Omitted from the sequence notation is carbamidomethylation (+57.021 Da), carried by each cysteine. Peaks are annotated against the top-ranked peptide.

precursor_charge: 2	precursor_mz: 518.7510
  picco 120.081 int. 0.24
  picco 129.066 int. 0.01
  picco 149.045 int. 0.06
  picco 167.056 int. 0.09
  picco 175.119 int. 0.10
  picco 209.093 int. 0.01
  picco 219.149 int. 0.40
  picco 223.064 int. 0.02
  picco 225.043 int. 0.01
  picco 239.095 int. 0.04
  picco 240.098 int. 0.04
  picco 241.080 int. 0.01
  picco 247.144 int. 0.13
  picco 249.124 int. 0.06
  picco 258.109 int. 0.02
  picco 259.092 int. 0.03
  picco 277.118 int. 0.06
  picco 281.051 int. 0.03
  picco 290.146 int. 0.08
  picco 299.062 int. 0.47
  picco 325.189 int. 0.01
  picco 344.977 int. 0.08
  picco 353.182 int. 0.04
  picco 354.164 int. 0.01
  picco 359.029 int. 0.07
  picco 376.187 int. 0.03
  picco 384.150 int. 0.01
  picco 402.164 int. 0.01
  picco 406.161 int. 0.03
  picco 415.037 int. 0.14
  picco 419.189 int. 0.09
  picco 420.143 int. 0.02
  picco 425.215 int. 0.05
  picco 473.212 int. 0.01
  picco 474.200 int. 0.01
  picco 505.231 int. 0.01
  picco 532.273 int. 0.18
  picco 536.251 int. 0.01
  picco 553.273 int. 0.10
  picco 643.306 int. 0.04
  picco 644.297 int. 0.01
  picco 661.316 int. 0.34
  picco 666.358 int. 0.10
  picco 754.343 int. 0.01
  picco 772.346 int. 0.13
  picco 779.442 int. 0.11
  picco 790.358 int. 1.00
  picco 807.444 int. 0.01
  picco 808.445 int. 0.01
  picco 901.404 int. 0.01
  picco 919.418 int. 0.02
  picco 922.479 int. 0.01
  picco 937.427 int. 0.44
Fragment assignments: 120.081 immonium F, 175.119 y1, 219.149 a2, 241.080 internal-EE-H2O, 247.144 b2, 249.124 internal-FE-CO, 259.092 internal-EE, 277.118 internal-FE, 290.146 y2, 376.187 b3, 402.164 y3-NH3, 406.161 internal-FEE, 419.189 y3, 505.231 b4, 532.273 y4, 643.306 y5-H2O, 661.316 y5, 772.346 y6-H2O, 790.358 y6, 919.418 y7-H2O, 937.427 y7
Suggested sequence: VFEEIEDR
Confidence: 0.99
PTMs: none; Chemical formula: C45H69N11O17; Mass error: +0.2 ppm; Bond coverage: 7 of 7; Protein match: Sepiapterin reductase (LOC113497302, A0A7E5VW86); Neutral mass: 1035.487 Da; Order not fixed by the main ion series: none

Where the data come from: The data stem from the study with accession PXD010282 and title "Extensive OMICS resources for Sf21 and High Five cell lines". The study covers Spodoptera frugiperda and Trichoplusia ni. Conditions of this sample: strain: High Five; material: cells; extract: tryptic peptides, high pH reversed-phase prefractionated; method: MaxQuant Andromeda peak list, HCD FTMS. Protease: trypsin. Processing: isotope clusters collapsed and converted to charge 1; other peaks left as measured.